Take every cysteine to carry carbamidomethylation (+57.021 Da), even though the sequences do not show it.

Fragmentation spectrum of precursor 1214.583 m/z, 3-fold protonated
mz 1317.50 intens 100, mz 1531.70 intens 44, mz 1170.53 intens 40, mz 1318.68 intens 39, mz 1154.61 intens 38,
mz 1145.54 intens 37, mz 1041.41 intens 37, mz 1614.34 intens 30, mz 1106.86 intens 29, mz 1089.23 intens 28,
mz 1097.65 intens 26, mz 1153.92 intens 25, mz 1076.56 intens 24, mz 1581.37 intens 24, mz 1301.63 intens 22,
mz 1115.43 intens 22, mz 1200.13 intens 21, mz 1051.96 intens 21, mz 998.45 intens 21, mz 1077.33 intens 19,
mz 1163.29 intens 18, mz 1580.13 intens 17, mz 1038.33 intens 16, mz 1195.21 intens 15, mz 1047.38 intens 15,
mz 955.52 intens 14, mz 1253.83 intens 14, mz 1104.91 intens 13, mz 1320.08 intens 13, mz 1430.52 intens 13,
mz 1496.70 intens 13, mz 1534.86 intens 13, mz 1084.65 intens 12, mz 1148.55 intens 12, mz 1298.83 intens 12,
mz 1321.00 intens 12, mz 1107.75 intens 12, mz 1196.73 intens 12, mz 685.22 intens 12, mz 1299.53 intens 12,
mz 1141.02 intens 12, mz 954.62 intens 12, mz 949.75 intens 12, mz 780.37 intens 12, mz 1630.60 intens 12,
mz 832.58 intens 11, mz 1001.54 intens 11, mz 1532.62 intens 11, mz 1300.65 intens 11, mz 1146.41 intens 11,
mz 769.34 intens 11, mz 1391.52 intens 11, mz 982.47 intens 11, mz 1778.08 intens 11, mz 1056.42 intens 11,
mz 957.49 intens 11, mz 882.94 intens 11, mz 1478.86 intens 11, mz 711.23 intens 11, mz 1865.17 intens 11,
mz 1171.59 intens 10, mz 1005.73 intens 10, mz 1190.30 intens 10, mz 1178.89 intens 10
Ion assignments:
1041.41,y8
1170.53,y9 +E
1317.50,y10 +F
1430.52,y11 +I
1531.70,y12 +T
1534.86,b15
1056.42,b20++
1106.86,b21++ +T
1163.29,b22++ +I
1299.53,y10-H2O
1097.65,b21-H2O++
1171.59,y9 isotope
1300.65,y10-H2O isotope
1318.68,y10 isotope
1532.62,y12 isotope
Putative peptide: IK(+8)NENANAATALTDVTTQFVTIFESM(ox)DNEYMK(+8) [60%] or IK(+8)NENANAATALTDVTTQFVTIFESMDNEYM(ox)K(+8) [30%]
Measured neutral mass: 3640.727 Da

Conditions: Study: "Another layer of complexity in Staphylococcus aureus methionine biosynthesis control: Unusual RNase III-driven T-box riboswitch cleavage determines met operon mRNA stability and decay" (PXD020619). organism=Staphylococcus aureus subsp. aureus str. Newman. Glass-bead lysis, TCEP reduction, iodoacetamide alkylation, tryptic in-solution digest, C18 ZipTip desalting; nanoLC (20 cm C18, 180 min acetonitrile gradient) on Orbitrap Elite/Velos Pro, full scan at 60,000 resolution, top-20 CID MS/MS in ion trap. Enzyme: trypsin. Fragmentation = CID. Fragment m/z values are accurate only to about 0.5.